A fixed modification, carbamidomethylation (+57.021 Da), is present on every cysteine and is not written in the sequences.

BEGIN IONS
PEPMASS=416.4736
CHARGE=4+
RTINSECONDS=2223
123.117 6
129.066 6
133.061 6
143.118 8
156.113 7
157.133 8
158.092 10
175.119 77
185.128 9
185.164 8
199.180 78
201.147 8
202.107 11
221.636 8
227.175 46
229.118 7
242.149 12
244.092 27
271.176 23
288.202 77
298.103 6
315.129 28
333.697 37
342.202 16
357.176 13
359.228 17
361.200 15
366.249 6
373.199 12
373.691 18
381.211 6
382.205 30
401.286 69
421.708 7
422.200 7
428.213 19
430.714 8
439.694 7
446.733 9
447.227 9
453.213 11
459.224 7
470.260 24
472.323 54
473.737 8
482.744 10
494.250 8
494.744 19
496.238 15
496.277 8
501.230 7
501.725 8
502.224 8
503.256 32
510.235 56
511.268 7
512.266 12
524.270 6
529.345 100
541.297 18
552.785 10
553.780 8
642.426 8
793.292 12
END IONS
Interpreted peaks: y1 at 175.119; y2 at 288.202; y3 at 401.286; y3 2+ at 201.147; y4 at 472.323; y5 at 529.345; y6 at 642.426; y10 2+ at 512.266; b2 at 227.175; b3 at 342.202; b4 at 470.260; b5 at 541.297; y1-NH3 at 158.092; y2-NH3 at 271.176; y10-H2O 2+ at 503.256; y11-H2O 2+ at 552.785; b5-NH3 at 524.270; a2 at 199.180; int. AG at 129.066; int. AL-CO at 157.133; int. AL at 185.128; int. LD at 229.118; int. AVA at 242.149; int. DQ at 244.092; int. DQA at 315.129; int. LDQ at 357.176; int. LDQA at 428.213
Rank 1: LLDQAVAGDNIGALLR with an aluminium ion in place of three protons (+23.958 Da); the site is not settled - 90%
Source protein: Elongation factor Tu (tuf, A3DJ00); Protein positions: 271-286

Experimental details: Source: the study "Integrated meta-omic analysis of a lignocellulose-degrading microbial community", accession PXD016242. Conditions of this sample: organism: SEM1b microbial consortium (Ruminiclostridium thermocellum, Coprothermobacter proteolyticus, Methanothermobacter thermautotrophicus and others); material: cells from culture; medium: spruce cellulose medium; time: 18 h. The enzyme used for digestion was trypsin. Acquisition: HCD on Q Exactive.